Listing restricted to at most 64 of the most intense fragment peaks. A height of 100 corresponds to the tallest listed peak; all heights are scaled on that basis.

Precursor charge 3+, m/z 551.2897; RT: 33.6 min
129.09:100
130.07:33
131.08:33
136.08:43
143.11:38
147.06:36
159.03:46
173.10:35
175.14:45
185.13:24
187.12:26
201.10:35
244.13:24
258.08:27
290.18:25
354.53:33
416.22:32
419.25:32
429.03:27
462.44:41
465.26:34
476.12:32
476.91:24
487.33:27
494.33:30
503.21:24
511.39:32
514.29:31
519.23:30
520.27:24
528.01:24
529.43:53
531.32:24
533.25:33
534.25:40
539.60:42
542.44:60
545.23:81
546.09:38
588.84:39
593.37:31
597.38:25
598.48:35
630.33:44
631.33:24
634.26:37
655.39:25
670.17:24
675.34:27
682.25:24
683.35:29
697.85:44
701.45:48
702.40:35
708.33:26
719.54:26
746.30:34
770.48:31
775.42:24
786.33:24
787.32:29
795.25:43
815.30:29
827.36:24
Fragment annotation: {"y1 +R": 175.14, "y3 +LQ": 416.22, "y4 +L": 529.43, "y5 +T": 630.33, "y6 +A": 701.45, "y7 +N": 815.30, "b4": 593.37, "b5 +D": 708.33, "b6++ +E": 419.25, "b7++ +N": 476.12, "b11++": 675.34, "a1": 129.09, "y5 isotope": 631.33}
Call: RH(cam)LEDENATLLQR, probability 0.45 or RHLE(cam)DENATLLQR, probability 0.25 or (cam)-RHLEDENATLLQR, probability 0.10 or RHLED(cam)ENATLLQR, probability 0.05 or something else, probability 0.15
Localization is not certain.
Source protein: Uncharacterized protein (A0A913XQA7) | Location: 484-496 | Species: Exaiptasia diaphana | Measured neutral mass: 1650.847 Da

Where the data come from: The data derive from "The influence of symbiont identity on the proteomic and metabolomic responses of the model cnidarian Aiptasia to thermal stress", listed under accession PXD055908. Biological source: Exaiptasia diaphana. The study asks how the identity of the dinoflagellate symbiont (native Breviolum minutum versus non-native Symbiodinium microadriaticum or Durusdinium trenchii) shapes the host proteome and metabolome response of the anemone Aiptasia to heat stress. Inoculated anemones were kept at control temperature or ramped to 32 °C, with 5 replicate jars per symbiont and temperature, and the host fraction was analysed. Sample conditions: material: host tissue fraction (symbionts removed). Protease: trypsin. Setup: Orbitrap Fusion Lumos, HCD. Expect fragment mass errors of up to 0.5 m/z.